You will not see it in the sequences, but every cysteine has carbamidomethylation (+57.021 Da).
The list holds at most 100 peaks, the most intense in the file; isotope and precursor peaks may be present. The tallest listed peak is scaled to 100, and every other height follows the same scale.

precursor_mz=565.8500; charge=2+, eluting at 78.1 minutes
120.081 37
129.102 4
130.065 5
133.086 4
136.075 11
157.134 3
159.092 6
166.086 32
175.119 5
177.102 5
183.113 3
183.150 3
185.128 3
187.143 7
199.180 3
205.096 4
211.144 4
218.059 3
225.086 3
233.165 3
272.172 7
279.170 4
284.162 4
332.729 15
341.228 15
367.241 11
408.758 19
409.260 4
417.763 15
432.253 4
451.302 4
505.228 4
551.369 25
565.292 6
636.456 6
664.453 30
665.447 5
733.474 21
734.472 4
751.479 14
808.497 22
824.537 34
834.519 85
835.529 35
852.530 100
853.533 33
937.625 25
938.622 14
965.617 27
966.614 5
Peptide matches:
1) IARPLLSTIF, probability 0.99
Mods: none
Explained intensity: 80%
Backbone bonds with an ion: 7 of 9
Measured neutral mass: 1129.685 Da
Peptide ends: one end was not made by the enzyme
Order not fixed by the main ion series: I1-A2, P4-L5
Fragment ions:
- 166.086: y1+
- 279.170: y2+
- 185.128: b2+
- 341.228: b3+
- 551.369: b5+
- 664.453: b6+
- 332.729: b6++
- 751.479: b7+
- 852.530: b8+
- 965.617: b9+
- 733.474: b7-H2O+
- 367.241: b7-H2O++
- 834.519: b8-H2O+
- 417.763: b8-H2O++
- 157.134: a2+
- 636.456: a6+
- 824.537: a8+
- 937.625: a9+
- 183.150: internal PL-CO
- 211.144: internal PL
- 120.081: imm(F)
- 734.472: b7-H2O+ 13C
- 835.529: b8-H2O+ 13C
- 853.533: b8+ 13C
- 938.622: a9+ 13C
- 966.614: b9+ 13C

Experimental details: The proteins had been digested by trypsin. Fragmentation: HCD; instrument: Q Exactive.